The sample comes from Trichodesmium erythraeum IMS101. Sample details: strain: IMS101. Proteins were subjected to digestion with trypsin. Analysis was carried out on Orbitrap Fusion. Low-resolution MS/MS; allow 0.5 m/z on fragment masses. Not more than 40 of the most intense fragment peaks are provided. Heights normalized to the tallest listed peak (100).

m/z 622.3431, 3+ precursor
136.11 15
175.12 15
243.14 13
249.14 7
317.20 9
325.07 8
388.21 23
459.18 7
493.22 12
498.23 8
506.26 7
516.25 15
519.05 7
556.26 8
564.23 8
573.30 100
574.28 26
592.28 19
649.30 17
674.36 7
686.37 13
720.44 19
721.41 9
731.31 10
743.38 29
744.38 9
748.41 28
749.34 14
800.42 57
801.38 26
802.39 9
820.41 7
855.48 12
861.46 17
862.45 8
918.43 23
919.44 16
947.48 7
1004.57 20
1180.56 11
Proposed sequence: NQIHVGVLGFGGLGQAAAR
ID confidence: 99%
Modified residues: none | Chemical formula: C82H133N27O23 | Theoretical neutral mass: 1864.0068 Da | Precursor mass error: +0.4 ppm | Source protein: (S)-8-amino-7-oxononanoate synthase BioU (bioU, Q111Q1) | Residues: 11-29 | Protein's organism: Trichodesmium erythraeum | Measured neutral mass: 1864.007 Da | Residues whose order the peaks leave open: N1-Q2, I3-H4
Explained peaks: 573.30 [y(6)]; 800.42 [y(9)]; 743.38 [y(8)]; 748.41 [b(7)]; 801.38 [y(9) 13C]; 388.21 [y(4)]; 918.43 [b(9)]; 1004.57 [y(11)]; 592.28 [b(5)]; 720.44 [a(7)]; 861.46 [b(8)]; 649.30 [b(6)]; 919.44 [b(9) 13C]; 516.25 [y(5)]; 175.12 [y(1)]; 749.34 [b(7) 13C]; 243.14 [b(2)]; 686.37 [y(7)]; 493.22 [b(4)]; 317.20 [y(3)]; 744.38 [y(8) 13C]; 564.23 [a(5)]; 556.26 [y(6)-NH3]; 862.45 [b(8) 13C]; 498.23 [y(5)-H2O]; 325.07 [b(6)(2+)]; 947.48 [y(10)]